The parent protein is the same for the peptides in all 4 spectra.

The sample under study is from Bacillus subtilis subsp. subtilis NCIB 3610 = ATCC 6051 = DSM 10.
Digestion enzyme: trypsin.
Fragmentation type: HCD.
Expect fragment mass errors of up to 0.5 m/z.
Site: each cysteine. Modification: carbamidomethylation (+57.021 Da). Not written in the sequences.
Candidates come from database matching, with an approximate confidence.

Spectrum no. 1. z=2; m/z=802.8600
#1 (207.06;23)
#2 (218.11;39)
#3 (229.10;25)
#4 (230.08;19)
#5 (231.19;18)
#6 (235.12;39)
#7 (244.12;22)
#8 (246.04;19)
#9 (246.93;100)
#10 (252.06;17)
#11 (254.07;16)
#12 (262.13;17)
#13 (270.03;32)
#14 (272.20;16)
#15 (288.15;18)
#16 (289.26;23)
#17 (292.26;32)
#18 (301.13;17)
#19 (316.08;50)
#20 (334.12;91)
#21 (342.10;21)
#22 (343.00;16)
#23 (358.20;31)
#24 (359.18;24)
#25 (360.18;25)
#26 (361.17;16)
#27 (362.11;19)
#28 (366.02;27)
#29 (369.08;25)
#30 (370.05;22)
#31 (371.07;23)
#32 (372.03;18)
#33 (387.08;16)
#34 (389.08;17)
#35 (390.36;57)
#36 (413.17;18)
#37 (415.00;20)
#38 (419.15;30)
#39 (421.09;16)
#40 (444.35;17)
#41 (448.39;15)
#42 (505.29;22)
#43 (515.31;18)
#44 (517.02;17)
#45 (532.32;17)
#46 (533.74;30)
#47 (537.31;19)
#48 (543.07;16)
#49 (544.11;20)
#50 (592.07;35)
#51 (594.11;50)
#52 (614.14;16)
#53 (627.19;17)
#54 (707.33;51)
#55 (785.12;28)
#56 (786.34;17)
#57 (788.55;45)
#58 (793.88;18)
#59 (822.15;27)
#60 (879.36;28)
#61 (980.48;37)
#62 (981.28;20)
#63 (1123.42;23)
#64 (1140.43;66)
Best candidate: VM(+15.99)SMCTGDLGFTAAK
Probability correct: 99%
Fragment assignments: 218.11 y2 | 229.10 b2-H2O | 246.93 b2 | 289.26 y3 | 316.08 b3-H2O | 334.12 b3 | 390.36 y4 | 537.31 y5 | 594.11 y6 | 707.33 y7 | 793.88 precursor-H2O++ | 879.36 y9 | 980.48 y10 | 981.28 y10 isotope | 1123.42 y11-NH3 | 1140.43 y11

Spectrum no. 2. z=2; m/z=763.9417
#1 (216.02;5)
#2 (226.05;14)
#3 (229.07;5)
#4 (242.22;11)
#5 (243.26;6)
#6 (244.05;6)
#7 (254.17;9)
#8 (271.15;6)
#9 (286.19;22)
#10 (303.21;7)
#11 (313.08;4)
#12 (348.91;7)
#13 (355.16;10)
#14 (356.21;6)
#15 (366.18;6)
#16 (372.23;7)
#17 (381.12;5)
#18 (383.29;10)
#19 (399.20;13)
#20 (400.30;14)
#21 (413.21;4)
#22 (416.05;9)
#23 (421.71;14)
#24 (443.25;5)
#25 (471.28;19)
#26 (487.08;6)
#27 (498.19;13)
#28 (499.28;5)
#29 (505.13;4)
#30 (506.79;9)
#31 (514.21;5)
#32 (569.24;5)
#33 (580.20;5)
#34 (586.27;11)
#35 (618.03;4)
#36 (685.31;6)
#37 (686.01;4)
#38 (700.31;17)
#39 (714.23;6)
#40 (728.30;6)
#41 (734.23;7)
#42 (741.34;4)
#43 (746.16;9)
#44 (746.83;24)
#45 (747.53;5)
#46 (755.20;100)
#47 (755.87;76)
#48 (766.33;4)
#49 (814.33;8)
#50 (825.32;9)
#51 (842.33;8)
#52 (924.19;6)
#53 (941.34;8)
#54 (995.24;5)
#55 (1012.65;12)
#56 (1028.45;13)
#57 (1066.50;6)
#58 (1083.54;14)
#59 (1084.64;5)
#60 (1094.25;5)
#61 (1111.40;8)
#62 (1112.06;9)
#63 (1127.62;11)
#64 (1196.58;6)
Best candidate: RNEVSQQVAVLKR
Probability correct: 99%
Fragment assignments: 254.17 b2-NH3 | 271.15 b2 | 286.19 y2-NH3 | 303.21 y2 | 372.23 a3 | 383.29 b3-NH3 | 399.20 y3-NH3 | 400.30 b3 | 416.05 y3 | 421.71 b7++ | 506.79 b9++ | 586.27 b5 or y5 | 685.31 y6 | 686.01 y12++ | 714.23 b6 | 755.20 precursor-H2O++ | 755.87 precursor-NH3++ | 814.33 a7 | 825.32 b7-NH3 | 842.33 b7 | 941.34 b8 or y8 | 1012.65 b9 | 1028.45 y9 | 1083.54 a10 | 1111.40 b10 | 1127.62 y10 | 1196.58 a11

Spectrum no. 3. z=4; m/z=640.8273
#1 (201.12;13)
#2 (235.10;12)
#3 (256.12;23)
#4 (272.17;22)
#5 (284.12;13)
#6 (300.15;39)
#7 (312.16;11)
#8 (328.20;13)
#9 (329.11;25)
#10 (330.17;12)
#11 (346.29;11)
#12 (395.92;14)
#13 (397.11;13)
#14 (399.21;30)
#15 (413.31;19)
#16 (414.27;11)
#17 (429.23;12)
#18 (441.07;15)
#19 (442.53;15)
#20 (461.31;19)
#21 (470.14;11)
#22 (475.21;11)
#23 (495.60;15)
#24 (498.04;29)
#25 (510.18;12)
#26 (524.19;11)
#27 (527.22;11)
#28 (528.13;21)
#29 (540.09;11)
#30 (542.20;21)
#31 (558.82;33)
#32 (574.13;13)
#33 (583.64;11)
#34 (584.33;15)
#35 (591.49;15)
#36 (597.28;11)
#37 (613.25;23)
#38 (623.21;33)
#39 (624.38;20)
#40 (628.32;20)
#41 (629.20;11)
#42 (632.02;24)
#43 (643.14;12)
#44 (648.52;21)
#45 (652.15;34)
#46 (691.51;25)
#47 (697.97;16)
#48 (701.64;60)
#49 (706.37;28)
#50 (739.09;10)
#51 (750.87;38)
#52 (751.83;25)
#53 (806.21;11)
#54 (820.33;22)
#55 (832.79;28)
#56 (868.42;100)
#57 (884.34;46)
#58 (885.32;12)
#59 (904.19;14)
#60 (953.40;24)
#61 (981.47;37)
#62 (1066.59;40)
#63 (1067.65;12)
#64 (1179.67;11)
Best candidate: IREEDYFLIPTAEVPITNM(+15.99)HR
Probability correct: 99%
Fragment assignments: 312.16 y2 | 399.21 b3 | 510.18 b4-H2O | 528.13 b4 | 643.14 b5 or y11++ | 691.51 y12++ | 806.21 b6 | 884.34 y7 | 885.32 y7 isotope | 953.40 b7 | 1066.59 b8 | 1067.65 b8 isotope | 1179.67 b9

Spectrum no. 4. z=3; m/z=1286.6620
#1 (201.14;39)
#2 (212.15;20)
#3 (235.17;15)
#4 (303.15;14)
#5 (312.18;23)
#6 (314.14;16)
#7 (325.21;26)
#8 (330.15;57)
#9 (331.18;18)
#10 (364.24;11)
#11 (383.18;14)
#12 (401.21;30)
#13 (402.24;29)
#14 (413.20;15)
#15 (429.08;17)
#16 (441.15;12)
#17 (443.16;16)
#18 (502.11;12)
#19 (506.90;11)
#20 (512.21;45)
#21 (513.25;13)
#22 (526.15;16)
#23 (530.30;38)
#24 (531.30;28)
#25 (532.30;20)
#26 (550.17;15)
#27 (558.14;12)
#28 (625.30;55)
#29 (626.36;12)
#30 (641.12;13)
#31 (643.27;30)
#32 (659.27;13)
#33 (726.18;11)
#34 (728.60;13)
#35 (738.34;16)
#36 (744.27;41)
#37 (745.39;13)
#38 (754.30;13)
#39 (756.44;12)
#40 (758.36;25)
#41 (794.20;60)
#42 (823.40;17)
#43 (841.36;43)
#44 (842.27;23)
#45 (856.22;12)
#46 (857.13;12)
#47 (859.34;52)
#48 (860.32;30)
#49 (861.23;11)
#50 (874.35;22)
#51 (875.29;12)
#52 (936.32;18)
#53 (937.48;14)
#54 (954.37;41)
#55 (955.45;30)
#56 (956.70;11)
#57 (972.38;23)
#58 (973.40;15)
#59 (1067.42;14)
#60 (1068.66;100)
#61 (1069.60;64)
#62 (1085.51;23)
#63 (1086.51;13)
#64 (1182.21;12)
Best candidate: TVEAELDTILLSIPNIPHESVPVGETEDDNVEVRK
Probability correct: 99%
Fragment assignments: 201.14 b2 | 303.15 y2 | 312.18 b3-H2O | 330.15 b3 | 383.18 b4-H2O | 401.21 b4 | 402.24 y3 | 512.21 b5-H2O | 530.30 b5 | 531.30 y4 | 625.30 b6-H2O | 626.36 b6-H2O isotope | 643.27 b6 | 744.27 y6 | 745.39 y6 isotope | 758.36 b7 | 841.36 b8-H2O | 842.27 b8-H2O isotope | 859.34 b8 or y7 | 972.38 b9 | 973.40 b9 isotope | 1068.66 y19++ | 1085.51 b10 | 1182.21 y21++

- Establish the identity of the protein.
  Serine--tRNA ligase (serS, P37464).

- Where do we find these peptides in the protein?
  RNEVSQQVAVLKR (52-64), TVEAELDTILLSIPNIPHESVPVGETEDDNVEVRK (92-126), IREEDYFLIPTAEVPITNMHR (221-241), VMSMCTGDLGFTAAK (319-333).

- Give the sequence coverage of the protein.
  The coverage comes to 84 of 425 residues, or 20%.